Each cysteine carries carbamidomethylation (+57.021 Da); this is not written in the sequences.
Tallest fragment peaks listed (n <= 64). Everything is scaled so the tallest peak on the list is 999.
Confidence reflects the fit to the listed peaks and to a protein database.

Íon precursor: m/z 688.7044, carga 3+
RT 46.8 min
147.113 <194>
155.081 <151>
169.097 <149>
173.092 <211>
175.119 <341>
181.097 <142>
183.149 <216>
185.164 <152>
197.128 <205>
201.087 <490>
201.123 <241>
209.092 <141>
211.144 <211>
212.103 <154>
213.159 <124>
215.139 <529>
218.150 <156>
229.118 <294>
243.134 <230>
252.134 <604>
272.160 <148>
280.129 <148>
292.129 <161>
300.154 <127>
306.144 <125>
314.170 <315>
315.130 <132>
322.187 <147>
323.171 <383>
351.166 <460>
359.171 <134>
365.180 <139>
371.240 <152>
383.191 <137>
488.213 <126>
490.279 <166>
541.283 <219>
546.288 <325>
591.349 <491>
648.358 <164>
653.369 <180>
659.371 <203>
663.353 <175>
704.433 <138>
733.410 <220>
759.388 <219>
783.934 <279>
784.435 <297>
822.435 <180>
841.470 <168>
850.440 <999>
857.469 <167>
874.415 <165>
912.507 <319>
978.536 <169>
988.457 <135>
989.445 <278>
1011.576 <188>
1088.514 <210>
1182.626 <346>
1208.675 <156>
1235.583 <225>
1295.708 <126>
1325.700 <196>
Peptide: [-17.0265]-QPAAFTGIIGFKPSYGAISR (99%)
Modifications: cyclisation to pyroglutamate on the N-terminus
Matched intensity: 36%
Protein match: Glutamyl-tRNA(Gln) amidotransferase subunit A (gatA, B5Y6V0)
Residues: 175-194
Species: Coprothermobacter proteolyticus
Neutral mass: 2063.091 Da
Order not shown by the fragments: Q1-P2, G7-I8, G10-F11, P13-S19
Peak annotations:
147.113 <194> = ?
155.081 <151> = ?
169.097 <149> = ?
173.092 <211> = ?
175.119 <341> = y1
181.097 <142> = a2
183.149 <216> = ?
185.164 <152> = ?
197.128 <205> = ?
201.087 <490> = ?
201.123 <241> = ?
209.092 <141> = b2
211.144 <211> = ?
212.103 <154> = ?
213.159 <124> = ?
215.139 <529> = ?
218.150 <156> = ?
229.118 <294> = ?
243.134 <230> = ?
252.134 <604> = a3
272.160 <148> = int. TGI
280.129 <148> = b3
292.129 <161> = int. YGA
300.154 <127> = ?
306.144 <125> = int. FTG
314.170 <315> = ?
315.130 <132> = ?
322.187 <147> = ?
323.171 <383> = a4
351.166 <460> = b4
359.171 <134> = ?
365.180 <139> = ?
371.240 <152> = ?
383.191 <137> = ?
488.213 <126> = ?
490.279 <166> = ?
541.283 <219> = ?
546.288 <325> = ?
591.349 <491> = ?
648.358 <164> = y12^2+
653.369 <180> = ?
659.371 <203> = ?
663.353 <175> = ?
704.433 <138> = ?
733.410 <220> = y14^2+
759.388 <219> = ?
783.934 <279> = y15^2+
784.435 <297> = y15^2+ iso1
822.435 <180> = ?
841.470 <168> = ?
850.440 <999> = y8
857.469 <167> = y16^2+
874.415 <165> = ?
912.507 <319> = ?
978.536 <169> = y9
988.457 <135> = ?
989.445 <278> = ?
1011.576 <188> = ?
1088.514 <210> = ?
1182.626 <346> = y11
1208.675 <156> = ?
1235.583 <225> = ?
1295.708 <126> = y12
1325.700 <196> = ?

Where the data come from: Conditions of this sample: organism: SEM1b microbial consortium (Ruminiclostridium thermocellum, Coprothermobacter proteolyticus, Methanothermobacter thermautotrophicus and others); material: cells from culture; medium: spruce cellulose medium; time: 13 h. The proteins were cleaved with trypsin. Acquired on Q Exactive with HCD.